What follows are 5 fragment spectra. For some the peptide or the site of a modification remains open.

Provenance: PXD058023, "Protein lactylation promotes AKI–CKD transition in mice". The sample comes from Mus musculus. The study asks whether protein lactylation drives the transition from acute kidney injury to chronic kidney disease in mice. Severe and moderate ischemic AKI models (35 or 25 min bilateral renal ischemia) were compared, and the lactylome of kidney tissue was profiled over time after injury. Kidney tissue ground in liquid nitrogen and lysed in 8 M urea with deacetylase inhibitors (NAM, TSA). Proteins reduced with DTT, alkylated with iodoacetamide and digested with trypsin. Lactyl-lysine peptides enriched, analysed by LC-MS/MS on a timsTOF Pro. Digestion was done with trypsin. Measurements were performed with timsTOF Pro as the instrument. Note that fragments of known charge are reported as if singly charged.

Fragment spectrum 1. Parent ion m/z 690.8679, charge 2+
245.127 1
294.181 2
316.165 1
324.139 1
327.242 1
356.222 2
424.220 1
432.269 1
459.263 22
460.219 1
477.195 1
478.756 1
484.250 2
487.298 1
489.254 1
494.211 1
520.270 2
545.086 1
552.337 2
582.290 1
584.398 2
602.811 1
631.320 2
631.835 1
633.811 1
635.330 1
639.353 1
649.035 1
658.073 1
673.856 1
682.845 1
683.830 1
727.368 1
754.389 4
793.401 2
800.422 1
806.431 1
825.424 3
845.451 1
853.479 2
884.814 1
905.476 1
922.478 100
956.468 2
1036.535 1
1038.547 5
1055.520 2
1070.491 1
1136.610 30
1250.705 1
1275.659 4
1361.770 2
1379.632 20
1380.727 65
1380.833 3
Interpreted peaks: 922.478 (y8), 1380.727 (prec), 1136.610 (y9), 459.263 (b3), 754.389 (y6), 825.424 (y7), 316.165 (internal-PAF)
Top hit: MLK(+86.04)PAFIFDGR (prob. 40%)

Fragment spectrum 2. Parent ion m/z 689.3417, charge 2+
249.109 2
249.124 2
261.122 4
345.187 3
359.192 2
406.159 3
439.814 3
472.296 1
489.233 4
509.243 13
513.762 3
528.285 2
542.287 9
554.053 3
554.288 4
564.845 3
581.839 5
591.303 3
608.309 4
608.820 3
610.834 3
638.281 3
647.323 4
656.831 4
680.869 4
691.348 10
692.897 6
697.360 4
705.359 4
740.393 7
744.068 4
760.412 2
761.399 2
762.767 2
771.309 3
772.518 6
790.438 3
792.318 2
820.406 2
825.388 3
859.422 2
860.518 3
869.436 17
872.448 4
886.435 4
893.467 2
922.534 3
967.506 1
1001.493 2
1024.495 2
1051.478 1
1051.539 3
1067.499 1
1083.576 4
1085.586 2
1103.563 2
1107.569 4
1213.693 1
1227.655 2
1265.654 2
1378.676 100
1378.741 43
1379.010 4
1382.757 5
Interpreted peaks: 869.436 (y7), 509.243 (b3), 542.287 (y8(2+)), 740.393 (y6), 1083.576 (y8), 638.281 (b4)
Top hit: YMK(+86.04)EVSPYFK (prob. 40%)

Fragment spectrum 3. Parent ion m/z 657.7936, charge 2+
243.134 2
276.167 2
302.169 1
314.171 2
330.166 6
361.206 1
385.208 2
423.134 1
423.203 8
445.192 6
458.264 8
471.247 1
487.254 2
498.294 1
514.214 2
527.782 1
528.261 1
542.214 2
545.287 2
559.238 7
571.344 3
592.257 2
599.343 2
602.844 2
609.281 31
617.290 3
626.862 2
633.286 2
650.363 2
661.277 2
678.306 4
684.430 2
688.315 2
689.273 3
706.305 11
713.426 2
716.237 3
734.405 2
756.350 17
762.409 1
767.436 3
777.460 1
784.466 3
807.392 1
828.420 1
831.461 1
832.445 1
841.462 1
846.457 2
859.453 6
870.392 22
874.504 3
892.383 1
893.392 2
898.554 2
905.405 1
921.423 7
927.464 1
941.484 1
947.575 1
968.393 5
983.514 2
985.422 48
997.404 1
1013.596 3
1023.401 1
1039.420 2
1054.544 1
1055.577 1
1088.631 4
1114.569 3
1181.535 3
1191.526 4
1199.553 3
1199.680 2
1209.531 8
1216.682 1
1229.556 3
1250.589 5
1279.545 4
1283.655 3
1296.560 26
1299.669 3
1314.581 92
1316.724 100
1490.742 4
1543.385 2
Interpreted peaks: 1314.581 (prec), 985.422 (y7), 609.281 (y4), 870.392 (y6), 756.350 (y5), 706.305 (b5), 423.203 (y3), 559.238 (b4), 921.423 (y7-CH4SO), 445.192 (b3), 330.166 (b2), 968.393 (y7-NH3), 678.306 (a5), 1199.553 (y8), 1181.535 (y8-H2O), 689.273 (b5-NH3), 545.287 (y4-CH4SO), 542.214 (b4-NH3), 592.257 (y4-NH3), 1039.420 (b7), 276.167 (y2), 892.383 (b6), 302.169 (a2)
Top hit: DK(+86.04)DNFWM(+15.99)TR (prob. 90%)

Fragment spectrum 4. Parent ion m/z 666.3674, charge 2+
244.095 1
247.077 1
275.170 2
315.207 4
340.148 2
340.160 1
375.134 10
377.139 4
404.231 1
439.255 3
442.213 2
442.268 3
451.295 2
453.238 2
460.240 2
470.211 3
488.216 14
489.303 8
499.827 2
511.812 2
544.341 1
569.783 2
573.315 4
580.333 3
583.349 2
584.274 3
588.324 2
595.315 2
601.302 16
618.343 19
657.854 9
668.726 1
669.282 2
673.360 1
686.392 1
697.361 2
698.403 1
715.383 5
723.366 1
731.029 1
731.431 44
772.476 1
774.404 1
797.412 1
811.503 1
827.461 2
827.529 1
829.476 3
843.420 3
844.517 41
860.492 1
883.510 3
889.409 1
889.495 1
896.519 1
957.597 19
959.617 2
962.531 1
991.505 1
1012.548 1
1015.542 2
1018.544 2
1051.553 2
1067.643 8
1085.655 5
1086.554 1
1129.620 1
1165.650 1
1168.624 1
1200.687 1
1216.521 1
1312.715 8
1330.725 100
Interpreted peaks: 731.431 (y5), 844.517 (y6), 957.597 (y7), 618.343 (y4), 601.302 (b5), 488.216 (b4), 375.134 (b3), 657.854 (prec-NH3(2+)), 489.303 (y3), 1067.643 (y8-H2O), 1085.655 (y8), 470.211 (b4-H2O), 584.274 (b5-NH3), 843.420 (b7), 275.170 (y2), 697.361 (b6-NH3), 1200.687 (y9), 247.077 (b2)
Top hit: MDQLLLEK(+86.04)QK (prob. 90%)

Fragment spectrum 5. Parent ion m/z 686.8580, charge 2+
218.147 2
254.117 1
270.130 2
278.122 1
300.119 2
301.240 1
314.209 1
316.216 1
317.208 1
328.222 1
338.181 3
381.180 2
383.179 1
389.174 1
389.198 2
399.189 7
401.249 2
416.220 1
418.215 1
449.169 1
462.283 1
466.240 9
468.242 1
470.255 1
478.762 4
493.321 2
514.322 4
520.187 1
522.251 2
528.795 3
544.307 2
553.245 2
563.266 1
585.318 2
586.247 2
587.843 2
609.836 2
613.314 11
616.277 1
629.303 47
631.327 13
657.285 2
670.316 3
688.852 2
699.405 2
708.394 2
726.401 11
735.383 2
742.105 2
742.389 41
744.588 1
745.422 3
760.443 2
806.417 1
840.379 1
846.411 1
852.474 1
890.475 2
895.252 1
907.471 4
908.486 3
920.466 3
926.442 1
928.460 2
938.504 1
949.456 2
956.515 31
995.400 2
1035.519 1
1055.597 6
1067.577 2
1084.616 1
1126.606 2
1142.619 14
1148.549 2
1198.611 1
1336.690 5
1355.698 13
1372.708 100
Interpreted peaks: 1372.708 (prec), 629.303 (y4), 742.389 (y5), 956.515 (y6), 1142.619 (y8), 631.327 (b5), 613.314 (b5-H2O), 726.401 (b6-H2O), 466.240 (y3), 399.189 (b4-H2O), 1055.597 (y7), 514.322 (internal-SVK(+86.04)I), 907.471 (b7), 478.762 (y6(2+)), 338.181 (y2), 300.119 (b3-H2O), 1035.519 (b8), 470.255 (y6-NH3(2+)), 314.209 (internal-VK(+86.04)), 1198.611 (b9), 328.222 (internal-K(+86.04)I)
Top hit: ETSVK(+86.04)IYQYR (prob. 90%)